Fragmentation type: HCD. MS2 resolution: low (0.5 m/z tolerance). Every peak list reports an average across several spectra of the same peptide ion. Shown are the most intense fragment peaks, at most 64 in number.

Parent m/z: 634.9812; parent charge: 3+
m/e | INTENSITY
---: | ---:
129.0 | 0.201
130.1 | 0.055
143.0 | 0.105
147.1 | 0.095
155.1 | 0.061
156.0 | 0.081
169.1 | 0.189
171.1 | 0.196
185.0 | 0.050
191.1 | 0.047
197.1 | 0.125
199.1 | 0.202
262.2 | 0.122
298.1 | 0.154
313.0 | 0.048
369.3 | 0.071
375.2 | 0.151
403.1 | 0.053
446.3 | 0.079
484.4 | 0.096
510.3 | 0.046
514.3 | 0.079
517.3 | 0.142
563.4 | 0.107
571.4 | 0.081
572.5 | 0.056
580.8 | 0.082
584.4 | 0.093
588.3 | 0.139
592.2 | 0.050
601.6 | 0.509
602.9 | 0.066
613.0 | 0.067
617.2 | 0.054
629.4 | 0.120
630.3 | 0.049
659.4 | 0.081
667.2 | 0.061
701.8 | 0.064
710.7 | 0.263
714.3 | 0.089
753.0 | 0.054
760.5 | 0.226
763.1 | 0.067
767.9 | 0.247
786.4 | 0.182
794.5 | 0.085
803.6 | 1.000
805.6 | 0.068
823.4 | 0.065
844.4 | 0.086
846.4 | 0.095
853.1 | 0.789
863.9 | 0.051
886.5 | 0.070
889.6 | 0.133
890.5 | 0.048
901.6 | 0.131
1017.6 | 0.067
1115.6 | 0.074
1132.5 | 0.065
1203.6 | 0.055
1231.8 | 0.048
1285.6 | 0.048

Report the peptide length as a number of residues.
The peptide is 19 residues long.

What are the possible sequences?
- TPVADSEADKETAAAALDK (confidence 99%)

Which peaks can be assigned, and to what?
y1-H2O 129.0
y1 147.1
a2 171.1
b2 199.1
y2 262.2
b3 298.1
b4 369.3
y3 375.2
y4 446.3
b5 484.4
y5 517.3
b6 or y6-NH3 571.4
y6 588.3
y18 3+ 601.6
y7 659.4
y14 2+ 710.7
y8 760.5
y15 2+ 767.9
y16-H2O 2+ 794.5
y16 2+ 803.6
y17 2+ 853.1
b9 886.5
y9 889.6
y9 isotope 890.5
y18 2+ 901.6
y10 1017.6
y11 1132.5
y12 1203.6